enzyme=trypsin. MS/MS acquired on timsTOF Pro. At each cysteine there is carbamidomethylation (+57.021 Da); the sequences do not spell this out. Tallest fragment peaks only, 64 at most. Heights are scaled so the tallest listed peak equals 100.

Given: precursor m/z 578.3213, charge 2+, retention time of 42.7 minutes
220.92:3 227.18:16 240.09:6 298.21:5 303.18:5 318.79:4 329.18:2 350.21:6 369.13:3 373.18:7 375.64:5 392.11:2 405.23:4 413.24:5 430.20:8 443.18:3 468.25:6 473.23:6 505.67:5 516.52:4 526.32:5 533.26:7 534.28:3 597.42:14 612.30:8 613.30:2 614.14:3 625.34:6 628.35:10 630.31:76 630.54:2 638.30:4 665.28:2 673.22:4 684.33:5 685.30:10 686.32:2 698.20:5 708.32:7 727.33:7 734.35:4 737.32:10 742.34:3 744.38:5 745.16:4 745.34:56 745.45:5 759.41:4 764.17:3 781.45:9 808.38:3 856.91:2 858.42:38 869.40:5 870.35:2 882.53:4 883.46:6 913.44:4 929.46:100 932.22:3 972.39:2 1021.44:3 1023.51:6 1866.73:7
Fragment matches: y3 +GAR 303.18; y5 +ET 533.26; y6 +P 630.31; y7 +D 745.34; y7^2+ 373.18; y8 +I 858.42; y9 +A 929.46; b2 +LI 227.18; b3 +A 298.21; b5 +ID 526.32; y6-18 612.30; y6-17 613.30; y7-18 727.33
Best hit: LIAIDPETGAR
Match confidence: 99%
Modifications: none | Intensity explained: 58% | Bonds covered: 6 of 10 | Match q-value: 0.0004